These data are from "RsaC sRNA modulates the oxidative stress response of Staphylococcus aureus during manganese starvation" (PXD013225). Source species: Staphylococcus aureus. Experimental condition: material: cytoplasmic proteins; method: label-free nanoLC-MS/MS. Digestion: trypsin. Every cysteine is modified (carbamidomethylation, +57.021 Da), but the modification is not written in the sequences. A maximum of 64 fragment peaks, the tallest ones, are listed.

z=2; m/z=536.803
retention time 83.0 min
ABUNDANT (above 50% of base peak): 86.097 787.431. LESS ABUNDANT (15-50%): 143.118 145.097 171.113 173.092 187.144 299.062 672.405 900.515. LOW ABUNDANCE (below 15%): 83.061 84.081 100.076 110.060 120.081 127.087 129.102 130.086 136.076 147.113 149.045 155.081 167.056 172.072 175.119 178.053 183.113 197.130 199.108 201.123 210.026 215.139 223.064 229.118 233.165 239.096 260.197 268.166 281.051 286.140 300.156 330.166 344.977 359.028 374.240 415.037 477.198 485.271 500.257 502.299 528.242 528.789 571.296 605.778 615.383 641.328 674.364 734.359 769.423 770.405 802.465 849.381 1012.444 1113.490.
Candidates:
  ATIDGLQNLK (0.99)
Modified residues: none
Matched intensity: 69%
Backbone bonds with an ion: 8 of 9
Organism: Staphylococcus aureus
Peak labels: imm L/I = 86.097, y7 = 787.431, y6 = 672.405, b2 = 173.092, a2 = 145.097, GL-CO internal = 143.118, y8 = 900.515, GL internal = 171.113, TI-CO internal = 187.144, y3 = 374.240, ID-CO internal = 201.123, b3-H2O = 268.166, ID internal = 229.118, y4 = 502.299, y1-H2O = 129.102, y1 = 147.113, b2-H2O = 155.081, y7-H2O = 769.423, IDG internal = 286.140, TI internal = 215.139, imm K-NH3 = 84.081, y4-NH3 = 485.271, y5 = 615.383, y1-NH3 = 130.086, TI-H2O internal = 197.130, TID internal = 330.166, y7-NH3 = 770.405, y2 = 260.197